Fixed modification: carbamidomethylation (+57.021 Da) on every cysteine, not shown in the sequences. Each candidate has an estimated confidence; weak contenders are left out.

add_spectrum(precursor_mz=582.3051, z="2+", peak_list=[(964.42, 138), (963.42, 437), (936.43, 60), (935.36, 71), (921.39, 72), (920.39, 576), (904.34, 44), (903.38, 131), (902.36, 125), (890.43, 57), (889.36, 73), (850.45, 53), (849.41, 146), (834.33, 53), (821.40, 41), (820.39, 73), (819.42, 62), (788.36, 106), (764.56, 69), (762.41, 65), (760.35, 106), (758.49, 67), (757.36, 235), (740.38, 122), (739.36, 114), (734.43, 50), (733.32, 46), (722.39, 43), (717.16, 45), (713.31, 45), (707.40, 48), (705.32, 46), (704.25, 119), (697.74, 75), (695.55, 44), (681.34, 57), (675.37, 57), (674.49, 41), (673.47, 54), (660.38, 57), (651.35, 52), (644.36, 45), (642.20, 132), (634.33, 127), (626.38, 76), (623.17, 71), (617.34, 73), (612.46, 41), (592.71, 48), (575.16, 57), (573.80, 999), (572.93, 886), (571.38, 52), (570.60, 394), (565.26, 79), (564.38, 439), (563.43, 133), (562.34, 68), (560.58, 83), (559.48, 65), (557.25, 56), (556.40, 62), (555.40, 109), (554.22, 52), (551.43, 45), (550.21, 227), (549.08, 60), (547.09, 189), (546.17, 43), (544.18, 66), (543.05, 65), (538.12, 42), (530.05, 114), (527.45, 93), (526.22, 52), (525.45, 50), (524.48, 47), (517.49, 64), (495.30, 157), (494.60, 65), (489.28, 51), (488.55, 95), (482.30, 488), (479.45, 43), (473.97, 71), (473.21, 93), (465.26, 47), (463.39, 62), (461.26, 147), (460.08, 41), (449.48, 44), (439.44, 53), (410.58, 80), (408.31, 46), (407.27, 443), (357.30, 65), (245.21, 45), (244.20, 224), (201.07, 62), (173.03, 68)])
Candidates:
1) SINSQNIYPK | secure
PTMs: none
Monoisotopic mass: 1162.5982 Da
Precursor error: -2.2 ppm
Bonds covered: 7 of 9
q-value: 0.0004
Labelled peaks: precursor-H2O++ 572.93, b8+ 920.39, y8++ 482.30, y3+ 407.27, y8+ 963.42, b7+ 757.36, y2+ 244.20, y7+ 849.41, y8+ isotope 964.42, b8-NH3+ 903.38, y5+ 634.33, b8-H2O+ 902.36, b7-NH3+ 740.38, b7-H2O+ 739.36, y8-H2O++ 473.21, y5-NH3+ 617.34, b8+ isotope 921.39, a2+ 173.03, b7+ isotope 758.49, y6+ 762.41, b2+ 201.07, y7+ isotope 850.45, y3+ isotope 408.31, b6+ 644.36, b8-NH3+ isotope 904.34

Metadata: The biological material was derived from Magallana gigas. Sample details: material: gill mitochondria; extract: phosphoprotein-enriched mitochondrial proteins. Peptides were generated by digestion with trypsin. Fragment m/z values are accurate only to about 0.5.